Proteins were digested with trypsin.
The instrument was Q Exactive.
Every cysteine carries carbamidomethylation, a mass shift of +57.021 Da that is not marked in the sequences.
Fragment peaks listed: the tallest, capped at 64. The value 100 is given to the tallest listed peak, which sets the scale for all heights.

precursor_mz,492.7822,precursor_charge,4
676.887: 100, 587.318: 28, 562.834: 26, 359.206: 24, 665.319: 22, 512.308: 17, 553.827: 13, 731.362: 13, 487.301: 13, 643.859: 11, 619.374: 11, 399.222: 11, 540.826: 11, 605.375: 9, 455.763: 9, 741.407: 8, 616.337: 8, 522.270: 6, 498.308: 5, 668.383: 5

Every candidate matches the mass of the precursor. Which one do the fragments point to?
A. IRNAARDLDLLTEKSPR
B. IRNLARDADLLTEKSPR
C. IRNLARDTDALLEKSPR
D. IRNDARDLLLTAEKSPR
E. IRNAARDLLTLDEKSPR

Option E: IRNAARDLLTLDEKSPR.

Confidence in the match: almost certain
Fragment ions: 359.206 (y3) | 399.222 (b7++) | 455.763 (b8++) | 487.301 (y4) | 498.308 (internal RDLL) | 512.308 (b9++) | 553.827 (b10-H2O++) | 562.834 (b10++) | 616.337 (y5) | 619.374 (b11++) | 643.859 (y11++) | 668.383 (b12-NH3++) | 676.887 (b12++) | 731.362 (y6) | 741.407 (b13++)